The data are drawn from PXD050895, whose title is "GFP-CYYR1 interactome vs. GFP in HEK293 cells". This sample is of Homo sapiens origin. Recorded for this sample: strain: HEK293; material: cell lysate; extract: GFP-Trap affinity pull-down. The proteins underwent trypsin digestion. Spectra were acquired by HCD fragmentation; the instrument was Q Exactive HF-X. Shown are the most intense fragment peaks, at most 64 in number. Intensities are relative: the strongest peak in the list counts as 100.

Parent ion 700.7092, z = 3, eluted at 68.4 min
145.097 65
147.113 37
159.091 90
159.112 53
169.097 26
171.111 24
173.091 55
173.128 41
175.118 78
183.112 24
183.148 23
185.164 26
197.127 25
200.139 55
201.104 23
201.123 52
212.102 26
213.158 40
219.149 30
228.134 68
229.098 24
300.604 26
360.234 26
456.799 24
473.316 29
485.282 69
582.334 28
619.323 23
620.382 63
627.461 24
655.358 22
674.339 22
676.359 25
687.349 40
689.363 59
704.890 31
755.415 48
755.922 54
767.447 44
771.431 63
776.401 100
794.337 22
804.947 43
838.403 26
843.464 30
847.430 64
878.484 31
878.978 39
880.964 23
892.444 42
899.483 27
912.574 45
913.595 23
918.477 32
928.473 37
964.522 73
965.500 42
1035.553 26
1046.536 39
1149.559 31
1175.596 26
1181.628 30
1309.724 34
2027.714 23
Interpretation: ATGDFVTVKDGEIFFLGRK
Est. probability: 99%
PTMs: none | Explained intensity: 28% | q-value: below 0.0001 | Precursor neutral mass: 2099.106 Da | Order taken from the database: A1-T2, G3-D4, D10-I13, G17-R18
Peak annotations: a2 = 145.097, y1 = 147.113, b2 = 173.091, b3-H2O = 212.102, y3 = 360.234, y4 = 473.316, y5 = 620.382, y11²⁺ = 655.358, y12²⁺ = 704.890, y13²⁺ = 755.415, y13²⁺+i = 755.922, y6 = 767.447, y14²⁺ = 804.947, y15²⁺ = 878.484, y17²⁺ = 964.522, y10 = 1181.628, y11 = 1309.724